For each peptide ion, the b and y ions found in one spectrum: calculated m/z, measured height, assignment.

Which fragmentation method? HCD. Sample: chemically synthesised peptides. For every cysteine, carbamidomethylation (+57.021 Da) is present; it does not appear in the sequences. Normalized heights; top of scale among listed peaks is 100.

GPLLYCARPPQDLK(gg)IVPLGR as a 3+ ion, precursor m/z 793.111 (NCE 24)
155.08, int 10 <b2>
268.17, int 20 <b3>
381.25, int 10 <b4>
442.28, int 7 <y4>
505.33, int 4 <y8 2+>
541.35, int 5 <y5>
544.31, int 7 <b5>
654.43, int 4 <y6>
723.92, int 33 <y12 2+>
775.38, int 6 <b7>
801.98, int 13 <y13 2+>
837.49, int 14 <y14 2+>
862.45, int 5 <b14 2+>
917.51, int 54 <y15 2+>
918.99, int 4 <b15 2+>
931.48, int 18 <b8>
968.53, int 9 <b16 2+>
999.04, int 100 <y16 2+>
1009.65, int 4 <y8>
1055.58, int 33 <y17 2+>
1112.13, int 14 <y18 2+>

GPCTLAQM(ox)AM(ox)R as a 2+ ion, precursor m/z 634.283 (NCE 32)
155.08, int 51 <b2>
175.12, int 23 <y1>
315.11, int 62 <b3>
322.15, int 8 <y2>
393.19, int 15 <y3>
416.16, int 18 <b4>
529.24, int 8 <b5>
540.23, int 14 <y4>
605.77, int 9 <y10 2+>
668.29, int 39 <y5>
739.32, int 100 <y6>
852.41, int 39 <y7>
953.45, int 50 <y8>
1113.48, int 23 <y9>

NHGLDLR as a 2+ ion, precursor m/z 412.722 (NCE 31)
175.12, int 13 <y1>
252.11, int 27 <b2>
288.20, int 100 <y2>
309.13, int 3 <b3>
355.70, int 14 <y6 2+>
403.23, int 4 <y3>
516.31, int 4 <y4>
537.24, int 5 <b5>
573.34, int 43 <y5>

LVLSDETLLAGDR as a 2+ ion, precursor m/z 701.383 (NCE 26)
175.12, int 5 <y1>
213.16, int 100 <b2>
290.15, int 2 <y2>
326.24, int 18 <b3>
347.17, int 23 <y3>
413.28, int 6 <b4>
418.20, int 31 <y4>
528.30, int 3 <b5>
531.29, int 24 <y5>
538.76, int 1 <y10 2+>
595.31, int 25 <y11 2+>
644.37, int 14 <y6>
644.84, int 3 <y12 2+>
657.35, int 2 <b6>
745.42, int 17 <y7>
758.39, int 3 <b7>
871.48, int 3 <b8>
874.46, int 12 <y8>
984.56, int 2 <b9>
989.49, int 21 <y9>
1076.52, int 53 <y10>
1189.61, int 61 <y11>
1288.67, int 2 <y12>

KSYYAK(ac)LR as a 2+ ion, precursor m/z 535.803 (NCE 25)
175.12, int 8 <y1>
216.13, int 20 <b2>
288.20, int 4 <y2>
346.71, int 1 <y5 2+>
379.20, int 8 <b3>
428.24, int 3 <y6 2+>
458.31, int 10 <y3>
471.76, int 1 <y7 2+>
529.35, int 30 <y4>
542.26, int 7 <b4>
613.30, int 3 <b5>
692.41, int 31 <y5>
783.40, int 2 <b6>
855.47, int 46 <y6>
896.49, int 3 <b7>
942.50, int 100 <y7>

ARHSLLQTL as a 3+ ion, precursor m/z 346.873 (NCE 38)
132.10, int 40 <y1>
183.11, int 11 <b3 2+>
226.62, int 42 <b4 2+>
228.15, int 30 <b2>
233.15, int 6 <y2>
283.16, int 16 <b5 2+>
339.71, int 4 <b6 2+>
365.20, int 36 <b3>
452.24, int 100 <b4>
565.32, int 99 <b5>
678.40, int 24 <b6>
806.46, int 3 <b7>

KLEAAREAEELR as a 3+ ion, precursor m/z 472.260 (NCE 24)
175.12, int 2 <y1>
242.19, int 3 <b2>
288.20, int 16 <y2>
335.21, int 1 <b6 2+>
371.23, int 1 <b3>
417.25, int 2 <y3>
487.26, int 3 <y8 2+>
499.77, int 2 <b9 2+>
522.78, int 14 <y9 2+>
546.29, int 1 <y4>
564.29, int 15 <b10 2+>
587.30, int 76 <y10 2+>
620.83, int 2 <b11 2+>
643.84, int 100 <y11 2+>

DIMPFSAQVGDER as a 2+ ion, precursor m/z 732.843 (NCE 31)
175.12, int 6 <y1>
229.12, int 49 <b2>
304.16, int 41 <y2>
360.16, int 4 <b3>
419.19, int 2 <y3>
457.21, int 1 <b4>
476.21, int 14 <y4>
504.74, int 1 <y9 2+>
553.27, int 49 <y10 2+>
575.28, int 13 <y5>
618.79, int 13 <y11 2+>
703.34, int 14 <y6>
774.37, int 20 <y7>
861.41, int 49 <y8>
1008.47, int 24 <y9>
1105.53, int 100 <y10>
1236.57, int 6 <y11>

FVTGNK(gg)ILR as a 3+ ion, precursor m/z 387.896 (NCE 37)
175.12, int 92 <y1>
247.14, int 13 <b2>
288.20, int 100 <y2>
379.24, int 6 <y5 2+>
401.29, int 82 <y3>
643.42, int 25 <y4>
757.47, int 36 <y5>
814.49, int 32 <y6>
915.54, int 11 <y7>

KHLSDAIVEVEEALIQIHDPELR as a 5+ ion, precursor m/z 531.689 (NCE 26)
175.12, int 5 <y1>
288.20, int 17 <y2>
374.21, int 13 <y9 3+>
379.25, int 3 <b3>
383.22, int 14 <b7 2+>
383.70, int 8 <y6 2+>
407.89, int 3 <b11 3+>
411.90, int 8 <y10 3+>
432.75, int 26 <b8 2+>
435.58, int 3 <y11 3+>
440.24, int 13 <y7 2+>
450.90, int 4 <b12 3+>
497.27, int 100 <b9 2+>
504.27, int 39 <y8 2+>
514.30, int 36 <y4>
546.81, int 51 <b10 2+>
554.63, int 3 <y14 3+>
560.81, int 99 <y9 2+>
581.30, int 3 <b5>
611.33, int 36 <b11 2+>
617.35, int 73 <y10 2+>
629.33, int 10 <y5>
652.34, int 13 <b6>
652.87, int 75 <y11 2+>
675.85, int 34 <b12 2+>
711.37, int 19 <b13 2+>
717.39, int 73 <y12 2+>
765.43, int 25 <b7>
766.38, int 27 <y6>
767.91, int 3 <b14 2+>
781.91, int 27 <y13 2+>
831.45, int 8 <y14 2+>
864.49, int 17 <b8>
879.47, int 13 <y7>
993.54, int 26 <b9>
1007.53, int 6 <y8>
1092.60, int 3 <b10>